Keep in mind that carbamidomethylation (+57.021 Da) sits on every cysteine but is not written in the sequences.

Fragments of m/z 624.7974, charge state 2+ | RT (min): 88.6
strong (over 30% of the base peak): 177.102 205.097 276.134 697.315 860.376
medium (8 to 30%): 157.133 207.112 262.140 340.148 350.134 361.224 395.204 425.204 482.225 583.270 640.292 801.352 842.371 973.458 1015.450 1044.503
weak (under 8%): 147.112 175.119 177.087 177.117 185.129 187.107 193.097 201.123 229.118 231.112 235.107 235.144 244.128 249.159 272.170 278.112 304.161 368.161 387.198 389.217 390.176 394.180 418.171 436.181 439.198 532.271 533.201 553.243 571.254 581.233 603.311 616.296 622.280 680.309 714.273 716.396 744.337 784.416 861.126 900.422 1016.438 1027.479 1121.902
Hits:
1) GFAIYGGTGYDK - 99%
Molecular formula: C58H81N13O18
Monoisotopic mass: 1247.5823 Da
Mass error: -1.6 ppm
Explained intensity: 74%
Cleavages seen: 10 of 11
Precursor neutral mass: 1247.580 Da
Residues the ladder does not order: G1-F2
Ion assignments:
147.112 y1
157.133 AI-CO internal
177.102 a2
185.129 AI internal
205.097 b2
244.128 y2-H2O
262.140 y2
276.134 b3
278.112 YGG internal
361.224 a4
389.217 b4
425.204 y3
482.225 y4
583.270 y5
622.280 y6-H2O
640.292 y6
697.315 y7
842.371 y8-H2O
860.376 y8
973.458 y9
1027.479 y10-NH3
1044.503 y10

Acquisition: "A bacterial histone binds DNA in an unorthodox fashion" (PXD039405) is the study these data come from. The proteins underwent trypsin digestion. The spectra were recorded with HCD fragmentation.